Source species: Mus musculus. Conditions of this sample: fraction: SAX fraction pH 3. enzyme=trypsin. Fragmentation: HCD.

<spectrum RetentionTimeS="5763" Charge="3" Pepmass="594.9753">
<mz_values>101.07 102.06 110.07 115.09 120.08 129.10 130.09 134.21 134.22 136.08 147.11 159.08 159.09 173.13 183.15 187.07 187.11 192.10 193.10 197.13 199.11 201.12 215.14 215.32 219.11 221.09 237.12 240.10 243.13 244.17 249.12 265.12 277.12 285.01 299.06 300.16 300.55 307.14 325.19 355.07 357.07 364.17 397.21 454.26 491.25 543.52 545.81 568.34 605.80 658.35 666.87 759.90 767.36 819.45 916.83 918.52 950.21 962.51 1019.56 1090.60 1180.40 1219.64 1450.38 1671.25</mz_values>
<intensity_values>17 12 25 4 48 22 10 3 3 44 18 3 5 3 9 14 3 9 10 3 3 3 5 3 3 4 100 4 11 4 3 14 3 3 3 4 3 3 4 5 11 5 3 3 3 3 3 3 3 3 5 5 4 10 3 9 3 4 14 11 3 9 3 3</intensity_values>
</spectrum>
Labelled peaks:
102.06 imm. E
129.10 y1-H2O
130.09 y1-NH3
136.08 imm. Y
147.11 y1
159.08 internal GE-CO
173.13 internal TV-CO
187.07 internal GE
187.11 internal VS
193.10 internal YG-CO
201.12 internal TV
215.14 internal EI-CO
221.09 internal YG
237.12 a2
243.13 internal EI
265.12 b2
300.16 internal GEI
307.14 y2
364.17 y3
545.81 y10++
666.87 y12++
759.90 y14++
819.45 y7
918.52 y8
1019.56 y9
1090.60 y10
1219.64 y11
Top candidate: TYGEIEATVSRVLGC[Carbamidomethyl]K
Confidence: almost certain
Modified residues: carbamidomethylation on C15; Precursor error: +3.3 ppm; Matched intensity: 62%; Bond coverage: 10 of 15; Protein's organism: Mus musculus; Stretches of unproven order: T1-Y2, G3-E4, S10-L13